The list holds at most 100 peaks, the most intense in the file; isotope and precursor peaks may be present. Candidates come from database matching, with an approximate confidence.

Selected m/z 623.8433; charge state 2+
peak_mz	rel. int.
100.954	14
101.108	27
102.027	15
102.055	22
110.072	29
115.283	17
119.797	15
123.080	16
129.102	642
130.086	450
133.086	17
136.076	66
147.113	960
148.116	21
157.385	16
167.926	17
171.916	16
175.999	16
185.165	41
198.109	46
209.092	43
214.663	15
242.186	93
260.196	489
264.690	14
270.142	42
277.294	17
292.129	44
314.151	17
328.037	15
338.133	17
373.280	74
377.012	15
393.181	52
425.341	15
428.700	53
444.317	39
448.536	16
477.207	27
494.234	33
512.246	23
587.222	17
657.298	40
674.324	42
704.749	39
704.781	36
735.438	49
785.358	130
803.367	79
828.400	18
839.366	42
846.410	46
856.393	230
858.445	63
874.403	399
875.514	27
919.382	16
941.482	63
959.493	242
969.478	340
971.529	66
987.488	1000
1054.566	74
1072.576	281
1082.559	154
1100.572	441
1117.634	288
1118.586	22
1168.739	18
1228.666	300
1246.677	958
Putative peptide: EPERYQALIK [firm, 99%]
PTMs: none
Molecular formula: C56H91N15O17
Theoretical neutral mass: 1245.6717 Da
Explained intensity: 86%
Protein match: Small ribosomal subunit protein uS15 (rpsO, P72866)
Organism: Synechocystis sp.
Measured neutral mass: 1245.672 Da
Residues whose order the peaks leave open: P2-R4, Y5-Q6
Peak assignments:
101.108,imm(K)
102.055,a1
129.102,y1-H2O
130.086,y1-NH3
136.076,imm(Y)
147.113,y1
148.116,y1 13C
209.092,b2-H2O
242.186,y2-H2O
260.196,y2
292.129,int YQ
338.133,b3-H2O
373.280,y3
393.181,b6-H2O++
428.700,b7-H2O++
444.317,y4
494.234,b4-H2O
512.246,b4
657.298,b5-H2O
674.324,int PERYQ
735.438,y6
785.358,b6-H2O
803.367,b6
846.410,a7
856.393,b7-H2O
874.403,b7
959.493,a8
969.478,b8-H2O
987.488,b8
1072.576,a9
1082.559,b9-H2O
1100.572,b9
1117.634,y9
1246.677,p

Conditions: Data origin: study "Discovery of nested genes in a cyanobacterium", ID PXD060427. Derived from Synechocystis sp. PCC 6803. Conditions of this sample: strain: PCC 6803 wild type; material: cells; genotype: wild type carrying rhamnose-inducible FLAG-tagged protein plasmid; medium: CD medium, high-density cultivation; time: 24 h after rhamnose induction; extract: anti-FLAG co-immunoprecipitation eluate. Protein digestion was performed with trypsin. The peptides were measured on Q Exactive HF. The software merged each recognised isotope cluster into one peak at charge 1.